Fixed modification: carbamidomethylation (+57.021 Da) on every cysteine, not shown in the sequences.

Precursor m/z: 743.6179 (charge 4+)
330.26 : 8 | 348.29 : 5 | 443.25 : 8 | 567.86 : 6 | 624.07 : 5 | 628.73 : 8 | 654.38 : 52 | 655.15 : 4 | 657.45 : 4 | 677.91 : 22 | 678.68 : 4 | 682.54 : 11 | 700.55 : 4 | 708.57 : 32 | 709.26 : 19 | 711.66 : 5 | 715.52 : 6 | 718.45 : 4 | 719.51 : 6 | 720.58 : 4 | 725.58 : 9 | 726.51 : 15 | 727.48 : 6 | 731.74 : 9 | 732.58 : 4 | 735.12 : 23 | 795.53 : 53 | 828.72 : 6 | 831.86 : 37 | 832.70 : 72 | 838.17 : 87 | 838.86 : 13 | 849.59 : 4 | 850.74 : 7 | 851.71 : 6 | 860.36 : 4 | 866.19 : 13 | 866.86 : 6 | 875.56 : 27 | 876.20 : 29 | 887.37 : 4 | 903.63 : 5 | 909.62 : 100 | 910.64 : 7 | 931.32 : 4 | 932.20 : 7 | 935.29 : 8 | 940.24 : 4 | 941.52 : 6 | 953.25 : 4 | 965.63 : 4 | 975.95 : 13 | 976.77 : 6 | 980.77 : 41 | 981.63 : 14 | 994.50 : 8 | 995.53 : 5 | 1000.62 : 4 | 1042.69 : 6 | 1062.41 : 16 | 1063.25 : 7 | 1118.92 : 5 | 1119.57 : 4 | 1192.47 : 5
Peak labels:
y17²⁺: 932.20
y18²⁺ +P: 980.77
y18³⁺: 654.38
y19²⁺ +Y: 1062.41
y19³⁺: 708.57
y21³⁺ +FI: 795.53
y24³⁺ +TIQ: 909.62
b3 +DMT: 348.29
b7: 849.59
y16-H2O²⁺: 866.19
b8-H2O: 994.50
b4-H2O or y4-NH3: 443.25
b22³⁺ or y22³⁺: 838.17
Shortlist:
1) DMTIQFIYPNDADEHHLSLAEALVTK (prob. 0.99)
Formula: C132H203N33O43S; Precursor error: -0.3 ppm; Cleavages seen: 6 of 25; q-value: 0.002; Residues the ladder does not order: D1-M2, I4-Q5, F6-I7, N10-K26

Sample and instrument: Material from Magallana gigas was analysed. Sample conditions: material: gill mitochondria; extract: phosphoprotein-enriched mitochondrial proteins. Digestion enzyme: trypsin. MS2 resolution: low (0.5 m/z tolerance).